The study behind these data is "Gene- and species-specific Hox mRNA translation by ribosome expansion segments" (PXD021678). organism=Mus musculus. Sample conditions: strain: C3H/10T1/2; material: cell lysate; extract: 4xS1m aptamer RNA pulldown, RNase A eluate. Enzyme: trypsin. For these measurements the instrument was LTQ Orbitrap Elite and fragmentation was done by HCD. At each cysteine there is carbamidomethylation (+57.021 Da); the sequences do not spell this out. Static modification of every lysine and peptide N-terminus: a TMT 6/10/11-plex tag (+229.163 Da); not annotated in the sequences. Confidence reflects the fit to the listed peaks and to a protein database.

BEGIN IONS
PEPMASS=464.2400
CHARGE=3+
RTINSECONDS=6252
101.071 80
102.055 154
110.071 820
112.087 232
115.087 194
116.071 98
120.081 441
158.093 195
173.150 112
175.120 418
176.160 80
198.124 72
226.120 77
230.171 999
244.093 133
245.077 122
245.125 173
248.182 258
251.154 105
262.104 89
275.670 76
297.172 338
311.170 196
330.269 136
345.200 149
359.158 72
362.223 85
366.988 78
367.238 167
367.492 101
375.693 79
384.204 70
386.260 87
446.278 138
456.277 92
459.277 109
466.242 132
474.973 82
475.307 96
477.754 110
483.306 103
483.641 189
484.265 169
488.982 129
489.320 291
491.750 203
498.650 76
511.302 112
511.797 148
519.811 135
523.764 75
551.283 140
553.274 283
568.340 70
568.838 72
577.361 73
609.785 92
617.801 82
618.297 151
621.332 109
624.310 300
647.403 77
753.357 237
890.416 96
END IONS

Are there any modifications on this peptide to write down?
No, none to report.

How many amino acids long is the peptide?
It has 10 residues.

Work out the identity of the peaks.
175.120 [y1+] | 466.242 [y4+] | 553.274 [y5+] | 624.310 [y6+] | 753.357 [y7+] | 890.416 [y8+] | 523.764 [y9++] | 345.200 [b1+] | 251.154 [b2++] | 384.204 [b4++] | 491.750 [b7++] | 158.093 [y1-NH3+] | 245.125 [y2-NH3+] | 621.332 [b3-NH3+] | 311.170 [b3-NH3++] | 375.693 [b4-NH3++] | 102.055 [imm. E] | 110.071 [imm. H] | 112.087 [imm. R-NH3] | 120.081 [imm. F] | 230.171 [whole tag]

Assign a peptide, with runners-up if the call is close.
DRHEASGFSR
Confidence in the match: secure, 99%

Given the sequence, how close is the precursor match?
The error is +2.1 ppm relative to the theoretical m/z of 464.2390.

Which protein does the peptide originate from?
Splicing factor 45 (Rbm17, Q8JZX4), residues 140 to 149.

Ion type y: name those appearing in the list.
y1, y4, y5, y6, y7, y8 and y9.